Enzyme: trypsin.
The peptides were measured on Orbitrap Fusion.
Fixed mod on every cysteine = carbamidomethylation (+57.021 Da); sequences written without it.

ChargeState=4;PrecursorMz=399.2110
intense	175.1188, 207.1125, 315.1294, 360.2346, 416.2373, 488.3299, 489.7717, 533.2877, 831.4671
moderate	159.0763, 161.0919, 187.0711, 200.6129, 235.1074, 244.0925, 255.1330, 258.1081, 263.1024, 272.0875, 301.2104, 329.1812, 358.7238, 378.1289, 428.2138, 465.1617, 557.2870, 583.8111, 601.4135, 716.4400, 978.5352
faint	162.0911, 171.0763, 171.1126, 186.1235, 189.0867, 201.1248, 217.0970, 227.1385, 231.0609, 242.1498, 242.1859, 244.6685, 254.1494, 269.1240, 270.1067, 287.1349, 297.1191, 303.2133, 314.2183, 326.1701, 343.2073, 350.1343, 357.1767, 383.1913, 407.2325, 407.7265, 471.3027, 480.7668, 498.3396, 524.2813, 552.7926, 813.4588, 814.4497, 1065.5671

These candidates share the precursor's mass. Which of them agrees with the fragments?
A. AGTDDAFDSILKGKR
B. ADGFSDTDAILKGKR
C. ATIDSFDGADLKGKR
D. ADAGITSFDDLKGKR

D, which is ADAGITSFDDLKGKR. Matched b and y ion counts: 7 for A, 9 for B, 9 for C and 20 for D.

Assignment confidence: near certain, 99%
Peak identities:
159.08 → a2+
161.09 → TS-CO internal
171.08 → TS-H2O internal
171.11 → GI internal
175.12 → y1+
186.12 → KG internal
187.07 → b2+
189.09 → TS internal
207.11 → SF-CO internal
217.10 → SF-H2O internal
231.06 → DD internal
235.11 → SF internal
242.15 → AGI internal
242.19 → LK internal
244.09 → DAG internal
244.67 → y4++
258.11 → b3+
263.10 → FD internal
287.13 → a4+
297.12 → b4-H2O+
301.21 → y5++
303.21 → y2+
314.22 → KGK internal
315.13 → b4+
343.21 → y3-NH3+
350.13 → SFD internal
357.18 → DAGI internal
358.72 → y6++
360.23 → y3+
378.13 → FDD internal
407.23 → y7-H2O++
407.73 → y7-NH3++
416.24 → y7++
428.21 → b5+
465.16 → SFDD internal
471.30 → y4-NH3+
480.77 → y8-H2O++
488.33 → y4+
489.77 → y8++
524.28 → y9-H2O++
533.29 → y9++
583.81 → y10++
601.41 → y5+
716.44 → y6+
813.46 → y7-H2O+
831.47 → y7+
978.54 → y8+
1065.57 → y9+